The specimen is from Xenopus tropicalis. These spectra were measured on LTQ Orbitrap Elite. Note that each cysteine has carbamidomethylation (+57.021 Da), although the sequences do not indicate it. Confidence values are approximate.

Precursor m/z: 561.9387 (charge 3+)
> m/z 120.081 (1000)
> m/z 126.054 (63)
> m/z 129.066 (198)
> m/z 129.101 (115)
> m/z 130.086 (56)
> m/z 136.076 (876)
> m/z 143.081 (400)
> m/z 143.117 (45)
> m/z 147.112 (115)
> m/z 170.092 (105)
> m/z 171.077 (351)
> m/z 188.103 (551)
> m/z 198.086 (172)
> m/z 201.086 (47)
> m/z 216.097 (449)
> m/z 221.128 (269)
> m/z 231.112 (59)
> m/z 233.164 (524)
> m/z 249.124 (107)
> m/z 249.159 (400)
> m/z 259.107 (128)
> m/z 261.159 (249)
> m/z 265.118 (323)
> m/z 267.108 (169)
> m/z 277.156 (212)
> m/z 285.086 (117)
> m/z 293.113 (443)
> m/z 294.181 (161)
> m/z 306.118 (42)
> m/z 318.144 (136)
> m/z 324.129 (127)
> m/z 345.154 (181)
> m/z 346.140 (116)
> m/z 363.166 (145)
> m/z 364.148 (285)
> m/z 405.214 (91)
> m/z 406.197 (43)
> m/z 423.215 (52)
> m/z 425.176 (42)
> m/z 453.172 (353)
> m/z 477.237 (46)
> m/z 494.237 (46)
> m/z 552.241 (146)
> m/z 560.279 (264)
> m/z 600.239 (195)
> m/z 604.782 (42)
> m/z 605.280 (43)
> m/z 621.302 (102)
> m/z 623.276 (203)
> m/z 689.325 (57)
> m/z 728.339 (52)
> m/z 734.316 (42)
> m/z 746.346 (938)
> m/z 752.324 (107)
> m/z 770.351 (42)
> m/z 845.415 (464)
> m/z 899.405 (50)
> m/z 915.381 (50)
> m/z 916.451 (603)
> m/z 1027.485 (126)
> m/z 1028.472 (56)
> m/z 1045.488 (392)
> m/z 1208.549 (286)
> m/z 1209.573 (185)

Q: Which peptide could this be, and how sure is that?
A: NTFLYQ[Deamidated]AVGEHEFK
Estimated confidence: 0.99
Competing matches: n/a

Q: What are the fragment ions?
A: immonium F at 120.081 | y1-18 at 129.101 | y1-17 at 130.086 | immonium Y at 136.076 | y1 at 147.112 | a2 at 188.103 | b2-18 at 198.086 | int Q[Deamidated]A at 201.086 | b2 at 216.097 | int TF-28 at 221.128 | int TF-18 at 231.112 | int FL-28 at 233.164 | int TF at 249.124 | int FL at 261.159 | int YQ[Deamidated]-28 at 265.118 | int EH at 267.108 | y2-17 at 277.156 | int YQ[Deamidated] at 293.113 | y2 at 294.181 | int GEH-18 at 306.118 | int GEH at 324.129 | b3-17 at 346.140 | b3 at 363.166 | int YQ[Deamidated]A at 364.148 | y3-18 at 405.214 | y3-17 at 406.197 | int GEHE at 453.172 | int LYQ[Deamidated]A at 477.237 | y4 at 560.279 | y10(2+) at 604.782 | y10(2+) 13C at 605.280 | b5-18 at 621.302 | y5 at 689.325 | y6-18 at 728.339 | y6 at 746.346 | y7 at 845.415 | y8 at 916.451 | y9-18 at 1027.485 | y9-17 at 1028.472 | y9 at 1045.488 | y10 at 1208.549 | y10 13C at 1209.573

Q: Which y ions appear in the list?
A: y1, y2, y4, y5, y6, y7, y8, y9 and y10.

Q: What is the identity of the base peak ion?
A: mz=120.081; ion=immonium F; description=the immonium ion of phenylalanine

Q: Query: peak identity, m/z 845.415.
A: The ion at m/z 845.415 is y7, corresponding to the last 7 residues (VGEHEFK), charge 1+.